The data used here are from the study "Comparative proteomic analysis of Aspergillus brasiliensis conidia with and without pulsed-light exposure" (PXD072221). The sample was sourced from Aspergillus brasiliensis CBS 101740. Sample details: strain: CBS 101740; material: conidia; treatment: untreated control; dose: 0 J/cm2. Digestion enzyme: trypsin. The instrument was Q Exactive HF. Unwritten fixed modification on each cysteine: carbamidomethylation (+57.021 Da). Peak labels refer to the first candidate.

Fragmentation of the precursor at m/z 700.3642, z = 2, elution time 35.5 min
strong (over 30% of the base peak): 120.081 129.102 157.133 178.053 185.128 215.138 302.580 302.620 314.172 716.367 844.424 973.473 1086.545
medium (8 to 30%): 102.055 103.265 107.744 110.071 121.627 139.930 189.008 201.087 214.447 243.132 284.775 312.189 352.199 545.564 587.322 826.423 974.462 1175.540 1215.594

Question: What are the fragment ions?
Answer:
185.128: b2
973.473: y8
844.424: y7
314.172: b3
157.133: a2
1086.545: y9
716.367: y6
215.138: internal EL-28
243.132: internal EL
587.322: y5
826.423: y7-18
1215.594: y10
102.055: imm(E)
201.087: internal AE

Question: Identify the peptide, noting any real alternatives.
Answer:
1. LAELEQENLNAR | very high, 99%